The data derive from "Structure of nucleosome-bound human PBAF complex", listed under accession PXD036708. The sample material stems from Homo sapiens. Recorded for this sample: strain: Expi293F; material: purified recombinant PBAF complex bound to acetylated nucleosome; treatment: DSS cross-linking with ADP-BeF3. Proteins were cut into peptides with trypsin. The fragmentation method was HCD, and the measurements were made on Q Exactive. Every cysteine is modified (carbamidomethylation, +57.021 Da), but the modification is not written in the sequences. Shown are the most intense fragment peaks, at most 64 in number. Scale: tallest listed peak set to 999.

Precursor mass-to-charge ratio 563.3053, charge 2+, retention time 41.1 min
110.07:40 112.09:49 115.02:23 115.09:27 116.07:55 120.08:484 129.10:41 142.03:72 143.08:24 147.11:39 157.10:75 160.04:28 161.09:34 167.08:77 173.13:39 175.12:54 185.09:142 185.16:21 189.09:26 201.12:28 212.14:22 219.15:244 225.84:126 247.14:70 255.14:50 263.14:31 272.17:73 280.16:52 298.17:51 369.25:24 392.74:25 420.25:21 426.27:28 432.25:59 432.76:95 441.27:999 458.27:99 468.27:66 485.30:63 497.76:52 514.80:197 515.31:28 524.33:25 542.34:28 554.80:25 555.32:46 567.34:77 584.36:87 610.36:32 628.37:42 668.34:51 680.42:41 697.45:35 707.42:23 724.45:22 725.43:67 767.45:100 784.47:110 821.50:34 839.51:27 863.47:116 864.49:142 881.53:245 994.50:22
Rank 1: LSTRPPPNMI 55% or anything else 45%
Peak identities: [(263.14, "y2"), (668.34, "y6"), (201.12, "b2"), (458.27, "b4"), (555.32, "b5"), (863.47, "b8"), (994.50, "b9"), (497.76, "b9 2+"), (173.13, "a2"), (554.80, "parent-NH3 2+"), (112.09, "R-NH3 immonium")]